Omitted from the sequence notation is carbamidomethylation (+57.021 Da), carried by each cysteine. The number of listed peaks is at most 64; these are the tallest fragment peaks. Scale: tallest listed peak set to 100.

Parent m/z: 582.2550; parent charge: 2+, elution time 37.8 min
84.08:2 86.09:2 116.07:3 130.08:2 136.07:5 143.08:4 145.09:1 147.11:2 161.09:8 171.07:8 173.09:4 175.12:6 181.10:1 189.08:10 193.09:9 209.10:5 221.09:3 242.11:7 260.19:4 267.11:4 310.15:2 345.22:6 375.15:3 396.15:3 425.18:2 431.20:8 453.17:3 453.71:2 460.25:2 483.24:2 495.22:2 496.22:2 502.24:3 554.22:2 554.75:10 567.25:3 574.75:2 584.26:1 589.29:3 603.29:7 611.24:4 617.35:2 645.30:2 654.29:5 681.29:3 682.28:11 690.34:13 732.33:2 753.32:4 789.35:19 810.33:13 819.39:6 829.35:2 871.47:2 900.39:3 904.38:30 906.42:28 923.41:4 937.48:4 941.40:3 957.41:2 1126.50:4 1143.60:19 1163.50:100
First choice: STADGETAHAFG
Reliability: high
Modified residues: none
Calculated mass: 1162.4891 Da
Error: +5.5 ppm
Explained intensity: 47%
Backbone bonds with an ion: 8 of 11
Protein match: Rubrerythrin (CPM_0888, A0A1N5UCG9)
Precursor neutral mass: 1162.495 Da
Cleavage: one end was not made by the enzyme
Assignments:
84.08 2 none
86.09 2 none
116.07 3 none
130.08 2 none
136.07 5 none
143.08 4 none
145.09 1 none
147.11 2 none
161.09 8 a2
171.07 8 b2-H2O
173.09 4 none
175.12 6 none
181.10 1 none
189.08 10 b2
193.09 9 none
209.10 5 none
221.09 3 none
242.11 7 b3-H2O
260.19 4 none
267.11 4 none
310.15 2 none
345.22 6 none
375.15 3 b4
396.15 3 none
425.18 2 none
431.20 8 y4
453.17 3 none
453.71 2 none
460.25 2 none
483.24 2 none
495.22 2 none
496.22 2 none
502.24 3 y5
554.22 2 none
554.75 10 none
567.25 3 none
574.75 2 none
584.26 1 none
589.29 3 none
603.29 7 y6
611.24 4 none
617.35 2 none
645.30 2 none
654.29 5 none
681.29 3 none
682.28 11 none
690.34 13 none
732.33 2 y7
753.32 4 none
789.35 19 y8
810.33 13 none
819.39 6 none
829.35 2 none
871.47 2 none
900.39 3 none
904.38 30 y9
906.42 28 none
923.41 4 none
937.48 4 none
941.40 3 b10
957.41 2 y10-H2O
1126.50 4 none
1143.60 19 none
1163.50 100 parent

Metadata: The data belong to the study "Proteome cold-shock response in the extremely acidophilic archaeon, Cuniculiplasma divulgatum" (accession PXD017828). Sample organism: Cuniculiplasma divulgatum. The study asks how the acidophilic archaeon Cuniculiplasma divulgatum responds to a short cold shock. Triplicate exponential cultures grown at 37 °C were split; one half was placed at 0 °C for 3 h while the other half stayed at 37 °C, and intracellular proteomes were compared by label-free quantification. Enzyme used for proteolysis: trypsin.